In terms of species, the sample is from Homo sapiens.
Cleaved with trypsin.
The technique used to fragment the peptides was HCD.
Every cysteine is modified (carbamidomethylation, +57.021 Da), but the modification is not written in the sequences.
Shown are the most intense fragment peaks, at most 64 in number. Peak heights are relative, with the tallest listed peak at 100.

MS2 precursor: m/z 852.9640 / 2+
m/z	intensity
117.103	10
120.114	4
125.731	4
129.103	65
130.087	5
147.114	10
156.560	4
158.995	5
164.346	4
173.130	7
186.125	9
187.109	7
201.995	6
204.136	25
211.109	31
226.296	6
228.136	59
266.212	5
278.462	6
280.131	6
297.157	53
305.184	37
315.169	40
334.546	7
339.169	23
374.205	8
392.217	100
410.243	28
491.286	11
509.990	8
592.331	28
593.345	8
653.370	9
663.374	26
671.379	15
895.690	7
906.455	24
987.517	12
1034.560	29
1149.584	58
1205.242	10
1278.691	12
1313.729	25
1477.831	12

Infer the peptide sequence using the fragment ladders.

The precursor sits at m/z 852.9640 with charge 2+, so the neutral mass is 1703.913 Da.

y series from the C-terminal end, starting value H2O + H+ (19.018):
y1 147.114: +128.096 = K
y2 204.136: +57.022 = G
y3 305.184: +101.048 = T
y4 392.217: +87.033 = S
y5 491.286: +99.069 = V
y6 592.331: +101.045 = T
y7 663.374: +71.043 = A
y9 906.455: +243.081 = maybe D + Q, or E + N, or G + W; order not shown
y10 1034.560: +128.105 = K
y11 1149.584: +115.024 = D
Difference between MH+ and the last y ion: 555.34 = a stretch that the mass alone does not identify

b series, reading in from the N-terminus, initial value a proton (1.007):
b2 228.136: +227.129 = maybe A + R, or L/I + N, or Q + V; order not shown
b3 315.169: +87.033 = S
b? 671.379: +356.210 = a stretch that the mass alone does not identify
b? 1313.729: +642.350 = a stretch that the mass alone does not identify

The complement of y 1149.584 lies 241.17 from b 315.169: maybe K + L/I; order not shown

These singly charged ions give only part of the sequence: <227.129>S<241.17>DK<243.081>ATVSTGK.

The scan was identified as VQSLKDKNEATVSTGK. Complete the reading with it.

227.129: VQ, 227.127 by calculation
241.17: LK, 241.179 by calculation
243.081: NE, 243.086 by calculation
Its calculated mass is 1703.905 Da, and the precursor gives 1703.913.

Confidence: high
Fragment ions: 147.114 is y1 +K, 204.136 is y2 +G, 305.184 is y3 +T, 392.217 is y4 +S, 491.286 is y5 +V, 592.331 is y6 +T, 663.374 is y7 +A, 906.455 is y9 +NE, 1034.560 is y10 +K, 1149.584 is y11 +D, 228.136 is b2 +VQ, 315.169 is b3 +S, 671.379 is b6 +LKD, 1313.729 is b12, 129.103 is y1-H2O, 130.087 is y1-NH3, 186.125 is y2-H2O, 187.109 is y2-NH3, 374.205 is y4-H2O, 211.109 is b2-NH3, 297.157 is b3-H2O, 410.243 is b4-H2O, 653.370 is b6-H2O